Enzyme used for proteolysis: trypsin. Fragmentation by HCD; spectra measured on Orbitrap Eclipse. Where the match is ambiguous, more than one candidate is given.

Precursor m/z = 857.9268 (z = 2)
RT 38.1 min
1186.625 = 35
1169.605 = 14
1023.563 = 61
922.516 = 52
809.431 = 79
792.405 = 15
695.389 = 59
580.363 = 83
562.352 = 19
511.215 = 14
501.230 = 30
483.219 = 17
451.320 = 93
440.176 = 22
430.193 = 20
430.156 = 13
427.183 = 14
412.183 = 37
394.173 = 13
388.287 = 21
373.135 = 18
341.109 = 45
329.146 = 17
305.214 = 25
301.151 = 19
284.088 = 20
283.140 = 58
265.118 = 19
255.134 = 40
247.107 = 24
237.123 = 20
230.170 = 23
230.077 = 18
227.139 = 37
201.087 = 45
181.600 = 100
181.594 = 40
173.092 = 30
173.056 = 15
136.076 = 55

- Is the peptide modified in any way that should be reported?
  Yes. To be listed: a TMTpro tag on K13.

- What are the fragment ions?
  y(1) +K(tmtpro) = 451.320; y(2) +E = 580.363; y(3) +D = 695.389; y(4) +N = 809.431; y(5) +L = 922.516; y(6) +T = 1023.563; y(7) +Y = 1186.625; b(2) +AE = 201.087; b(4) +GD = 373.135; b(5) +G = 430.156; y(2)-H2O = 562.352; y(4)-NH3 = 792.405; y(7)-NH3 = 1169.605; b(6)-H2O = 511.215; a(2) = 173.092; GD internal = 173.056; ND internal = 230.077; YT-CO internal = 237.123; YT-H2O internal = 247.107; YT internal = 265.118; GDGV internal = 329.146; imm. Y = 136.076; tag ion = 305.214

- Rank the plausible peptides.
  AEGDGVYTLNDEK(tmtpro) (99%)